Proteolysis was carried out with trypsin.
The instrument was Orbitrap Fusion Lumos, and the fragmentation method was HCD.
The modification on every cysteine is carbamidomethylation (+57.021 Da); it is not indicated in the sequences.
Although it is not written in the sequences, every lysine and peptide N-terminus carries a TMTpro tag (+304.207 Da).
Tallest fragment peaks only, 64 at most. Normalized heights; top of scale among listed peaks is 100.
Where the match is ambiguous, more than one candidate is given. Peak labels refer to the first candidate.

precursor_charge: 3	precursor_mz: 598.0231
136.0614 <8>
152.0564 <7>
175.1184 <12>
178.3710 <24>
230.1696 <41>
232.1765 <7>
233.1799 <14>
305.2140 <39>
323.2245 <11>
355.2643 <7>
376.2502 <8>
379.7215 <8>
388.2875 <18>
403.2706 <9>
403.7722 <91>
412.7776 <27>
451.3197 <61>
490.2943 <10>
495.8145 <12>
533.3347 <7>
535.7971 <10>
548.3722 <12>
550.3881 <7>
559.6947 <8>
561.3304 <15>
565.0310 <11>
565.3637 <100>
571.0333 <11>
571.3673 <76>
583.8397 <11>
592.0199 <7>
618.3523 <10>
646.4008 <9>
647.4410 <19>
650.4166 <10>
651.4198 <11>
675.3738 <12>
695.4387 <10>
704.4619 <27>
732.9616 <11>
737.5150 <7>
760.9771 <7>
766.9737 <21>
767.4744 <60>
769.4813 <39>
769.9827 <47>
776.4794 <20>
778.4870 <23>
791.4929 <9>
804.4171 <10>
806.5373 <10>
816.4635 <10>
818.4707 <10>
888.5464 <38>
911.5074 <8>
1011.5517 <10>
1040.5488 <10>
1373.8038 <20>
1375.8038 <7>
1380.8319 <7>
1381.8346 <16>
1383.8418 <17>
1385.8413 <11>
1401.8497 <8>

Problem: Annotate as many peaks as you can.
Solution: 451.3197: y(1) | 550.3881: y(2) | 647.4410: y(3) | 704.4619: y(4) | 791.4929: y(5) | 888.5464: y(6) | 737.5150: b(1) | 806.5373: b(2)-H3PO4 | 403.7722: b(2)-H3PO4^2 | 495.8145: b(4)-H3PO4^2 | 535.7971: b(4)-H2O^2 | 565.3637: precursor-H3PO4^3 | 592.0199: precursor-H2O^3 | 305.2140: tag ion

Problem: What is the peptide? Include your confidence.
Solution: {"KS(ph)PSGPVK": 0.99}

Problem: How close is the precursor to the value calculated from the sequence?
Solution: The deviation from the calculated m/z of 598.0232 is -0.1 ppm.

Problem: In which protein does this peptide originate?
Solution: Ashwin (Q922M7), residues 181 to 188.

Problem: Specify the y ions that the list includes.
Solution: y1, y2, y3, y4, y5 and y6.

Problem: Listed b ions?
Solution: b1.